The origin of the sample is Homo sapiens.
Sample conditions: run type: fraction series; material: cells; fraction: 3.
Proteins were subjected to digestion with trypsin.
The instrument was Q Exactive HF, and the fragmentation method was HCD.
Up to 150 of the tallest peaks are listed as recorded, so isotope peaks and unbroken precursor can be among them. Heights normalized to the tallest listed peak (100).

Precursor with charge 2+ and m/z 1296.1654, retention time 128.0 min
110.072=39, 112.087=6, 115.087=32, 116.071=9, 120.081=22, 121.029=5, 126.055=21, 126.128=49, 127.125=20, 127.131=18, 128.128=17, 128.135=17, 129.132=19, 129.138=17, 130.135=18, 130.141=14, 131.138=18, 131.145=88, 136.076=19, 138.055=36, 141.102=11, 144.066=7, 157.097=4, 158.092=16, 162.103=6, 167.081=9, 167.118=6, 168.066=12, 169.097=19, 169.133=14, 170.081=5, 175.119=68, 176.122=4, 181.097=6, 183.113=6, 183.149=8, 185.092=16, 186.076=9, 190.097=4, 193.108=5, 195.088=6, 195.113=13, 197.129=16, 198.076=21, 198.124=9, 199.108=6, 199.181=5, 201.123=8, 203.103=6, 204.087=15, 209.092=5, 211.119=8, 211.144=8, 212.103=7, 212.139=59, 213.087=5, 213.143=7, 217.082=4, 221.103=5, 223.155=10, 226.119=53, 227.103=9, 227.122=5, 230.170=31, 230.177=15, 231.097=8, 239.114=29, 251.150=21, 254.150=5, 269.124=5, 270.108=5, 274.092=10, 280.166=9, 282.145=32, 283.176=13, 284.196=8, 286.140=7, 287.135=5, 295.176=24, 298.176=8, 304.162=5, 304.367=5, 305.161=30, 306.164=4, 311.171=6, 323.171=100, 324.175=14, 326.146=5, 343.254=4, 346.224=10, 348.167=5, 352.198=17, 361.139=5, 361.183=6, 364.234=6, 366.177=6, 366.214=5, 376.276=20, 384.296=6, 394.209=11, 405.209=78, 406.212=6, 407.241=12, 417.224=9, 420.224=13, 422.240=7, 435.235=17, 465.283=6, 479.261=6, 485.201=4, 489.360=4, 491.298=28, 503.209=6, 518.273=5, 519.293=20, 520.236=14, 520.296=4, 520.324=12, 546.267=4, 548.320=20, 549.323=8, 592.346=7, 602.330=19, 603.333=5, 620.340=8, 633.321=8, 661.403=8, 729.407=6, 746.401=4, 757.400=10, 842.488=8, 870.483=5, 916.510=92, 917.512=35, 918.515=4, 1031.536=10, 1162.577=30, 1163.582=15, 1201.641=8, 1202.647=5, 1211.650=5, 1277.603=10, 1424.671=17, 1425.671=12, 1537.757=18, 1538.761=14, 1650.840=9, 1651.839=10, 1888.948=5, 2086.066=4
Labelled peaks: 110.072 imm(H), 112.087 imm(R-NH3), 120.081 imm(F), 126.128 reporter, 127.125 reporter, 127.131 reporter, 128.128 reporter, 128.135 reporter, 129.132 reporter, 129.138 reporter, 130.135 reporter, 130.141 reporter, 131.138 reporter, 131.145 reporter, 157.097 a_2, 158.092 y_1-NH3, 167.081 b_2-H2O, 175.119 y_1, 176.122 y_1 M+1, 185.092 b_2, 254.150 a_3, 280.166 int(PVT-H2O), 282.145 b_3, 284.196 int(GLL), 286.140 int(DGL), 287.135 y_2-NH3, 298.176 int(PVT), 304.162 y_2, 323.171 int(PPQ), 324.175 int(PPQ) M+1, 352.198 int(THL), 361.183 b_4-H2O, 364.234 int(HLI), 394.209 int(APPQ), 405.209 y_3, 406.212 y_3 M+1, 420.224 int(PPQP), 422.240 int(PQPV), 435.235 int(PVTH), 465.283 int(THLI), 503.209 y_4-NH3, 519.293 int(PPQPV), 520.236 y_4, 520.296 int(PPQPV) M+1, 548.320 int(PVTHL), 549.323 int(PVTHL) M+1, 620.340 int(PPQPVT), 633.321 y_5, 661.403 int(PVTHLI), 746.401 y_6, 916.510 y_8, 917.512 y_8 M+1, 918.515 y_8 M+2, 1031.536 y_9, 1162.577 y_10, 1163.582 y_10 M+1, 1277.603 y_11, 1424.671 y_12, 1425.671 y_12 M+1, 1537.757 y_13, 1538.761 y_13 M+1, 1650.840 y_14, 1651.839 y_14 M+1, 1888.948 y_16
ID: (ac)-AAPPQPVTHLIFDMDGLLLDTER, 99%
Chemical formula: C116H183N29O36S | Theoretical neutral mass: 2590.3101 Da | Error: +2.4 ppm | Share of listed intensity explained: 56% | Source protein: Pseudouridine-5'-phosphatase (PUDP, Q08623)